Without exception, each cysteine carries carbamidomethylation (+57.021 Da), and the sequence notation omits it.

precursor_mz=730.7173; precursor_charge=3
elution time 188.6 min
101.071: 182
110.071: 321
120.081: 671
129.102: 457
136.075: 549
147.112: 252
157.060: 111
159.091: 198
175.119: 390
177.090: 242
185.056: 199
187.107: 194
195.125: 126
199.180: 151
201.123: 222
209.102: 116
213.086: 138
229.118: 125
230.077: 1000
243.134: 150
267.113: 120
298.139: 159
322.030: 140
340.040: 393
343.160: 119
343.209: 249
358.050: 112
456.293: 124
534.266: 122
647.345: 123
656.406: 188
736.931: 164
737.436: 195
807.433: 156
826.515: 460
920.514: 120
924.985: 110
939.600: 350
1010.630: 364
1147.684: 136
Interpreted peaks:
y1 +R	175.119
y3 +PA	343.209
y4 +I	456.293
y6 +SI	656.406
y8 +GL	826.515
y9 +I	939.600
y10 +A	1010.630
y11 +H	1147.684
y14++ +PDL	736.931
b2 +NN[Deamidated]	230.077
b3 +I	343.160
int PDLHA	534.266
imm(Q)	101.071
imm(H)	110.071
y14++ M+1	737.436
Candidate peptides:
* NN[Deamidated]ICSQPDLHAIGLSIIPAR (confidence 60%)
* N[Deamidated]NICSQPDLHAIGLSIIPAR (confidence 35%)
These differ only in where the modification sits.
Precursor neutral mass: 2189.130 Da

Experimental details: Species of origin: Homo sapiens. Protein digestion was performed with trypsin. Fragmented by HCD.